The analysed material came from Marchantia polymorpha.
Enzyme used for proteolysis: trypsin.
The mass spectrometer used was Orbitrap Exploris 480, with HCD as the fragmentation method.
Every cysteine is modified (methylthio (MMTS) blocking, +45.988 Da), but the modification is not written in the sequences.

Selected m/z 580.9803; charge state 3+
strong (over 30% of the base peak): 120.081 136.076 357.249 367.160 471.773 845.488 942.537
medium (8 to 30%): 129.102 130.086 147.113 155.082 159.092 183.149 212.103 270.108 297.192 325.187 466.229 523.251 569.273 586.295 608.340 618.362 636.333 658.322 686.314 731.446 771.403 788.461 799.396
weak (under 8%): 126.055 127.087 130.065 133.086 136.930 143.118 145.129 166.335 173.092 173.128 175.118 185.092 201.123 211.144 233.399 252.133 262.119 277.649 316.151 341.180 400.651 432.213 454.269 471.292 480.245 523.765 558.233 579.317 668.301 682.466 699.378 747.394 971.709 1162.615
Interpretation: LPPGDVGYPGGIFNPLK
Match confidence: 0.99
Not ruled out: n/a
Modifications: none
Chemical formula: C83H125N19O22
Calculated monoisotopic mass: 1739.9247 Da
Precursor error: -3.2 ppm
Share of listed intensity explained: 79%
Backbone bonds with an ion: 12 of 16
Protein match: Chlorophyll a-b binding protein, chloroplastic (AXG93_1440s1100, A0A176W1W6)
Location: 175-191
Labelled peaks: 136.08: imm Y | 471.77: y9++ | 845.49: y8 | 942.54: y9 | 367.16: int PPGD | 120.08: imm F | 357.25: y3 | 799.40: b8 | 636.33: b7 | 771.40: a8 | 618.36: y5 | 586.30: int PGGIFN | 788.46: y7 | 212.10: int NP | 147.11: y1 | 129.10: y1-H2O | 325.19: int NPL | 183.15: a2 | 523.25: int PPGDVG | 270.11: int PGD | 608.34: a7 | 466.23: int PPGDV | 155.08: int PG | 731.45: y6 | 130.09: y1-NH3 | 471.29: y4 | 211.14: b2 | 480.25: b5 | 127.09: int PG-CO | 454.27: y4-NH3 | 579.32: b6 | 252.13: int PPG | 262.12: int FN | 1162.62: y11